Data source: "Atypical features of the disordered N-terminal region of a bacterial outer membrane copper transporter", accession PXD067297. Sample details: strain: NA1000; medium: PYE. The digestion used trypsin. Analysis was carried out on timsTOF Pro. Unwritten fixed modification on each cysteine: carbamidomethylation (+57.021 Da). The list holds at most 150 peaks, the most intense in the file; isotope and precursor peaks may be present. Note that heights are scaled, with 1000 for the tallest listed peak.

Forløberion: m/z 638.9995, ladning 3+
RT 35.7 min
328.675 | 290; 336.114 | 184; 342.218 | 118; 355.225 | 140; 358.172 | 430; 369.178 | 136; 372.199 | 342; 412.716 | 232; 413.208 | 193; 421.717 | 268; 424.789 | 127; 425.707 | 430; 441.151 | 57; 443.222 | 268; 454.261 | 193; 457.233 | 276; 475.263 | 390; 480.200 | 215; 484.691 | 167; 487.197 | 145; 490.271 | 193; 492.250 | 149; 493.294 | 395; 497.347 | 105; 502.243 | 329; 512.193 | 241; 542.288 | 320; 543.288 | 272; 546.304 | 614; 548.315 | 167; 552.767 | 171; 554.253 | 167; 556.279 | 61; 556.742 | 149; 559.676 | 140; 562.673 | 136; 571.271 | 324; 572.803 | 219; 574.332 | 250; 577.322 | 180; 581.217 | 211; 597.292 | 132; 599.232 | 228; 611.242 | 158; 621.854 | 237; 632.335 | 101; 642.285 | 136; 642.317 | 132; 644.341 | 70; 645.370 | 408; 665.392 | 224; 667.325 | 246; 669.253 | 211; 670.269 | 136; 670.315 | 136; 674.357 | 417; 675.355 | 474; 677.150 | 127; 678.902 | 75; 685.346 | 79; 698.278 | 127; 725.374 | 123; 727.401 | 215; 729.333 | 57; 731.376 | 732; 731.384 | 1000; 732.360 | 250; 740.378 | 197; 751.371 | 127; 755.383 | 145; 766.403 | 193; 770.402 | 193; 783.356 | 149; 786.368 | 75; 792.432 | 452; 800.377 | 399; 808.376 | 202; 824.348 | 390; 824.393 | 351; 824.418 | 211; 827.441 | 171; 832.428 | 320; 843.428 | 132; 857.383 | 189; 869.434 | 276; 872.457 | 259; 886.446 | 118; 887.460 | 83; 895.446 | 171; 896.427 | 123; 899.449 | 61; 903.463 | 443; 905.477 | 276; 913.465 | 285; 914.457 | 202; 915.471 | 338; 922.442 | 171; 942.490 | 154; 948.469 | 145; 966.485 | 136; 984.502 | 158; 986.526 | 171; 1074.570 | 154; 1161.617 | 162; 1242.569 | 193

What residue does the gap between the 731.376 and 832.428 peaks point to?
A gap of 101.052 fits threonine (T), residue mass 101.048.

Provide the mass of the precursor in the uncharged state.
The expression (m/z − 1.00728) × 3 evaluates to 1913.977 Da.

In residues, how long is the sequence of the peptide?
19 residues.

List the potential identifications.
LIDNDLASAVATGQASVNR
Conf.: firm, 99%
Other candidates: none

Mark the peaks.
328.675	y6-H2O++
358.172	int ATGQ
443.222	y9-H2O++
475.263	y4
546.304	y5
554.253	b5-NH3
571.271	b5
667.325	b6-NH3
674.357	y6
727.401	a7
731.376	y7
755.383	b7
824.418	b8-H2O
832.428	y8
886.446	y9-NH3
895.446	b9-H2O
896.427	b9-NH3
903.463	y9
913.465	b9

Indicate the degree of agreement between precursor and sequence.
The m/z calculates to 639.0008, so the error is -2.1 ppm.

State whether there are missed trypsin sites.
No, none.

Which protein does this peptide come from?
Translocation and assembly module TamB C-terminal domain-containing protein (CCNA_01676, A0A0H3C8I6), residues 1069 to 1087.

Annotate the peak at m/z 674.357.
Identity of m/z 674.357: y6 - the last 6 residues (QASVNR), charge 1+.